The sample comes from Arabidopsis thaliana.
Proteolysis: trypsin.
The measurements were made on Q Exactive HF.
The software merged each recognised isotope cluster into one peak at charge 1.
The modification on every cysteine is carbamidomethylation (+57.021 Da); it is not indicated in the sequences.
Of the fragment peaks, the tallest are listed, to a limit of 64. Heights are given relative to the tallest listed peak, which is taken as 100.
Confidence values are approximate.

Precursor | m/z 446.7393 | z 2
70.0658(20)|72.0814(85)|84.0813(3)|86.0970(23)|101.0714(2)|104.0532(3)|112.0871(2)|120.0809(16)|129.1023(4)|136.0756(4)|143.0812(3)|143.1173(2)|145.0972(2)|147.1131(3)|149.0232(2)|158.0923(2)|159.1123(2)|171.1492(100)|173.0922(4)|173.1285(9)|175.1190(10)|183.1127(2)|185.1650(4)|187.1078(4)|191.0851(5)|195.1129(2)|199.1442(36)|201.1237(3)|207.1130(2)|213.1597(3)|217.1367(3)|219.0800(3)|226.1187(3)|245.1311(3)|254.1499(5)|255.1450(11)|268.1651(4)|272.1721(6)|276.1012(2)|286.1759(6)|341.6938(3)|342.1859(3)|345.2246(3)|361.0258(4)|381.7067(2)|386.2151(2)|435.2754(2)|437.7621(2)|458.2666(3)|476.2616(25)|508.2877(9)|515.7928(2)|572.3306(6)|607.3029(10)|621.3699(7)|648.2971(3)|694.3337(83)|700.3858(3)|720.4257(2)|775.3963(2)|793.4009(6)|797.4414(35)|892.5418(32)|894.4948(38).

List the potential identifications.
VVSMGFPR 0.99

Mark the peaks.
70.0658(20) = imm P|72.0814(85) = imm V|84.0813(3) = unknown|86.0970(23) = unknown|101.0714(2) = unknown|104.0532(3) = imm M|112.0871(2) = imm R-NH3|120.0809(16) = imm F|129.1023(4) = unknown|136.0756(4) = unknown|143.0812(3) = unknown|143.1173(2) = unknown|145.0972(2) = unknown|147.1131(3) = unknown|149.0232(2) = unknown|158.0923(2) = y1-NH3|159.1123(2) = int(VS-CO)|171.1492(100) = a2|173.0922(4) = unknown|173.1285(9) = unknown|175.1190(10) = y1|183.1127(2) = unknown|185.1650(4) = unknown|187.1078(4) = int(VS)|191.0851(5) = int(SM-CO)|195.1129(2) = unknown|199.1442(36) = b2|201.1237(3) = unknown|207.1130(2) = unknown|213.1597(3) = unknown|217.1367(3) = unknown|219.0800(3) = int(SM)|226.1187(3) = unknown|245.1311(3) = unknown|254.1499(5) = unknown|255.1450(11) = y2-NH3|268.1651(4) = b3-H2O|272.1721(6) = y2|276.1012(2) = int(SMG)|286.1759(6) = b3|341.6938(3) = unknown|342.1859(3) = unknown|345.2246(3) = unknown|361.0258(4) = unknown|381.7067(2) = unknown|386.2151(2) = unknown|435.2754(2) = unknown|437.7621(2) = unknown|458.2666(3) = unknown|476.2616(25) = y4|508.2877(9) = unknown|515.7928(2) = unknown|572.3306(6) = unknown|607.3029(10) = y5|621.3699(7) = unknown|648.2971(3) = unknown|694.3337(83) = y6|700.3858(3) = unknown|720.4257(2) = unknown|775.3963(2) = y7-H2O|793.4009(6) = y7|797.4414(35) = unknown|892.5418(32) = unknown|894.4948(38) = unknown.